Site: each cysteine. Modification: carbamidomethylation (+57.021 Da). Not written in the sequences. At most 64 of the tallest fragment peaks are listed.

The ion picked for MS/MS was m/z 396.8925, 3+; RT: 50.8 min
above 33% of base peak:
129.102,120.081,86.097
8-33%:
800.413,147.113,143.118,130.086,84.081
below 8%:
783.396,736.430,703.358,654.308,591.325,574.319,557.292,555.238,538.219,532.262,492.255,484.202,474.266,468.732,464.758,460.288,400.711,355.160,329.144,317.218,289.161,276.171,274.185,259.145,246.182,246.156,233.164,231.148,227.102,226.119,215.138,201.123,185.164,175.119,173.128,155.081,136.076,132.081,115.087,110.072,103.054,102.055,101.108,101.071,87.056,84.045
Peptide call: LFKPEQEAVK
Reliability: 0.99
Alternatives: -
Formula: C55H89N13O16
Theoretical neutral mass: 1187.6550 Da
Mass error: +0.5 ppm
Backbone bonds with an ion: 7 of 9
Measured neutral mass: 1187.656 Da
Residues the ladder does not order: L1-F2, Q6-E7
Interpreted peaks:
84.05: immonium E-H2O
84.08: immonium K-NH3
86.10: immonium L/I
101.07: immonium Q
101.11: immonium K
102.06: immonium E
120.08: immonium F
129.10: y1-H2O
130.09: y1-NH3
147.11: y1
227.10: internal PE
233.16: a2
246.18: y2
276.17: internal FK
317.22: y3
329.14: internal QEA
355.16: internal PEQ
400.71: y7++
464.76: y8++
484.20: internal PEQE
555.24: internal PEQEA
557.29: y5-NH3
574.32: y5
654.31: internal PEQEAV
703.36: y6
800.41: y7

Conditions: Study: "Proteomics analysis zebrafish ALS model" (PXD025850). The analysed material came from Danio rerio. Conditions of this sample: material: whole larvae; time: 6 days post fertilization. The digesting enzyme was trypsin. Recorded on Q Exactive.